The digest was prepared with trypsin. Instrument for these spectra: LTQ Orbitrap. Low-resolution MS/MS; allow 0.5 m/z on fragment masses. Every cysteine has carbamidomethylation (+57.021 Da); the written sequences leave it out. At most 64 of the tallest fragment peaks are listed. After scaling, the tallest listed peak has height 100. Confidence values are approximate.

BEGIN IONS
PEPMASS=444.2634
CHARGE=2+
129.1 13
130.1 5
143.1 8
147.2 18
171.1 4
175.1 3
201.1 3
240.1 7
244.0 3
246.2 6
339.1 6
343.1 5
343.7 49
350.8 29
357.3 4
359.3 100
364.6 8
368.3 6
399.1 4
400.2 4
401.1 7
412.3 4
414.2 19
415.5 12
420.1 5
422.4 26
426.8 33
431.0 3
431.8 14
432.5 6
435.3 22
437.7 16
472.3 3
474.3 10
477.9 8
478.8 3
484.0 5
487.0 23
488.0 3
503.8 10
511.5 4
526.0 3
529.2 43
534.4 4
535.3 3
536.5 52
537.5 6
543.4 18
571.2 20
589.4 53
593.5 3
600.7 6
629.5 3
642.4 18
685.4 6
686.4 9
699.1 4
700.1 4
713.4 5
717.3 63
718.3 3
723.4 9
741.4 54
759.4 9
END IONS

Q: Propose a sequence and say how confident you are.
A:
1. GLKDDLVK: very high, 99%

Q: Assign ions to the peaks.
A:
y3+: 359.3
y6+: 717.3
b7+: 741.4
y5+: 589.4
b5+: 529.2
precursor-H2O++: 435.3
y5-H2O+: 571.2
b4+: 414.2
y1+: 147.2
b6+: 642.4
y1-H2O+: 129.1
y4+: 474.3
b7-H2O+: 723.4
a2+: 143.1
y2+: 246.2
a7+: 713.4
b2+: 171.1
y6+ isotope: 718.3

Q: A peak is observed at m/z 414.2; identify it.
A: m/z 414.2 is labelled b4+, which refers to the first 4 residues (GLKD), charge 1+.